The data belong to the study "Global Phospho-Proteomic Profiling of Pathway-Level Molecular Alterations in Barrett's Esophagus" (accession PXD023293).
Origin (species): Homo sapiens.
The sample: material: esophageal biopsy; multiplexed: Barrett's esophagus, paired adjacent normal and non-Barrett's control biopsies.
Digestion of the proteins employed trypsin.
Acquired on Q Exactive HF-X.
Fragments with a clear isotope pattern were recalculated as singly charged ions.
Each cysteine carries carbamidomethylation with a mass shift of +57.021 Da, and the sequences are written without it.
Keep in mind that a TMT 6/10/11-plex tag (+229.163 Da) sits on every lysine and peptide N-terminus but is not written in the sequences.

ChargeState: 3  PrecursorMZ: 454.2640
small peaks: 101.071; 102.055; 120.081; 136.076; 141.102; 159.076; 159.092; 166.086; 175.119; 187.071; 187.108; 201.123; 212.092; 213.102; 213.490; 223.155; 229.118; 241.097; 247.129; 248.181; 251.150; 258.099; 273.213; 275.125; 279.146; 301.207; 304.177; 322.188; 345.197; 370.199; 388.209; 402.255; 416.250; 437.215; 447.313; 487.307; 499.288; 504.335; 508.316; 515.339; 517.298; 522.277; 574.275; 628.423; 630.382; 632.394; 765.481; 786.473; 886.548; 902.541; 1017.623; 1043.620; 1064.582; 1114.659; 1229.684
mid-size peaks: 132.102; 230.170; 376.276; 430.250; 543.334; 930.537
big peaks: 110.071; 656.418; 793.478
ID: AEIIHHLADL
Match probability: 0.99
Chemical formula: C59[13C]4H102N15[15N]O17
Monoisotopic mass: 1359.7713 Da
Precursor error: -0.9 ppm
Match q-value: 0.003
Taxon: Homo sapiens
Neutral mass: 1359.770 Da
Cleavage: one end was not made by the enzyme
Order not fixed by the main ion series: none
Assigned peaks: 132.102: y1 +L; 247.129: y2 +D; 301.207: b1 +A; 430.250: b2 +E; 543.334: b3 +I; 656.418: b4 +I; 793.478: b5 +H; 930.537: b6 +H; 1043.620: b7 +L; 1114.659: b8 +A; 1229.684: b9 +D; 229.118: y2-H2O; 273.213: a1; 402.255: a2; 515.339: a3; 628.423: a4; 765.481: a5; 902.541: a6; 159.076: int(AD-CO); 187.071: int(AD); 223.155: int(IH-CO); 251.150: int(IH); 275.125: int(HH); 322.188: int(HLA); 388.209: int(IHH); 437.215: int(HLAD); 102.055: imm E; 110.071: imm H; 230.170: whole tag